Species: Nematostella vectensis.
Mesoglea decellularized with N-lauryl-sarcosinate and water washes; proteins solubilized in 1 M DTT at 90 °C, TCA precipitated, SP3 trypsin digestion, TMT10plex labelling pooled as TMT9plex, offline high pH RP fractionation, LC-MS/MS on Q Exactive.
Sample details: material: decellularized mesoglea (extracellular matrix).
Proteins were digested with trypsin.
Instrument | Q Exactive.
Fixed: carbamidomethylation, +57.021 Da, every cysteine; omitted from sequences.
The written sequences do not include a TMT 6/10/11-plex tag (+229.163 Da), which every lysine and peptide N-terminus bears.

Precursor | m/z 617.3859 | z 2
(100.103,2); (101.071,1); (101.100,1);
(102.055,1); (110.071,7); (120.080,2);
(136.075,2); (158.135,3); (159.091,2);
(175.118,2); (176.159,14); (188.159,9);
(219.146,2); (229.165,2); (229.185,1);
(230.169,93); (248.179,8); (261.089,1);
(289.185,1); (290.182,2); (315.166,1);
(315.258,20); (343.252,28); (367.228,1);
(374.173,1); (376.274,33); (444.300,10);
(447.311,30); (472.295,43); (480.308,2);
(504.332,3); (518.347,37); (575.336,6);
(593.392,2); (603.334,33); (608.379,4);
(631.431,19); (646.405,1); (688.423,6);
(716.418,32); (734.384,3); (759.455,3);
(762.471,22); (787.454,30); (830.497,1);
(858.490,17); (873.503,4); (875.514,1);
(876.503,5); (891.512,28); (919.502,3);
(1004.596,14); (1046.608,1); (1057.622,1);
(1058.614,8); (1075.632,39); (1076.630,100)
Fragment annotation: 376.274: y1 | 447.311: y2 | 518.347: y3 | 631.431: y4 | 762.471: y5 | 891.512: y6 | 343.252: b1 | 472.295: b2 | 603.334: b3 | 716.418: b4 | 787.454: b5 | 858.490: b6 | 873.503: y6-H2O | 315.258: a1 | 444.300: a2 | 575.336: a3 | 688.423: a4 | 759.455: a5 | 830.497: a6 | 608.379: parent-H2O++ | 261.089: internal EM | 374.173: internal EML | 102.055: Imm-E | 230.169: cleaved tag
Proposed peptides:
1. LEMLAAK (99%)
Modifications: only the fixed ones
Molecular formula: C50[13C]8H102N10[15N]2O14S
Calculated monoisotopic mass: 1232.7568 Da
Precursor mass error: +0.3 ppm
Intensity explained: 67%
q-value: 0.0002
Source protein: Spectrin beta chain (NEMVEDRAFT_v1g165235, A7S1C0)
Protein positions: 389-395
Precursor neutral mass: 1232.757 Da